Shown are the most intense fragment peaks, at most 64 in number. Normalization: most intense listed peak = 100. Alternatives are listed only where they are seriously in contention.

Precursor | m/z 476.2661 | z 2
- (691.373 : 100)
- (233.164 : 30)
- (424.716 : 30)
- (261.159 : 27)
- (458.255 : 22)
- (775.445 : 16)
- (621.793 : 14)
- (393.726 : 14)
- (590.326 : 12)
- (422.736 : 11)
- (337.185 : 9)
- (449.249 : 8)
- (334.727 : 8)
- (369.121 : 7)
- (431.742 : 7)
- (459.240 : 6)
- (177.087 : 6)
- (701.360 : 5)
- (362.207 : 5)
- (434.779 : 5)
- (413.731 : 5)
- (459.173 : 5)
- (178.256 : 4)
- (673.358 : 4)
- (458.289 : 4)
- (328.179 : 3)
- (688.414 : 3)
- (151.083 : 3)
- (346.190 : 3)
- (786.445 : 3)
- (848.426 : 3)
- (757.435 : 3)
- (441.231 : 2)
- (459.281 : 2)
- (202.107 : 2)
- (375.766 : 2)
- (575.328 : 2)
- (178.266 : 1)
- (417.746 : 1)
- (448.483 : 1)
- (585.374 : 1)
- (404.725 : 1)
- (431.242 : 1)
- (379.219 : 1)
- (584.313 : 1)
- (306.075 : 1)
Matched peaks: y2 +SA at 177.087, y6 at 590.326, y7 +T at 691.373, y7++ at 346.190, b2 +FL at 261.159, b3 +T at 362.207, b5 +GR at 575.328, b6 +L at 688.414, b7 +S at 775.445, b8++ +S at 431.742, y7-H2O at 673.358, y7-H2O++ at 337.185, y8-H2O at 786.445, y8-H2O++ at 393.726, b7-H2O at 757.435, b7-H2O++ at 379.219, b8-H2O++ at 422.736, a2 at 233.164
Possible sequences:
* FLTGRLSSA | almost certain, 99%
Molecular formula: C42H70N12O13
Theoretical neutral mass: 950.5185 Da
Intensity explained: 63%
Bond coverage: 6 of 8
Neutral mass: 950.518 Da
Residues the ladder does not order: F1-L2, G4-R5

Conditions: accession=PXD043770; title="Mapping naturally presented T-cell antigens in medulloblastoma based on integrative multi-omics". Taxon: Homo sapiens. Sample conditions: material: brain tumor tissue; clinical group: medulloblastoma; extract: HLA class I immunoprecipitation (W6/32). The experiment did not involve protease digestion of the sample. For these measurements the instrument was Orbitrap Fusion Lumos and fragmentation was done by CID.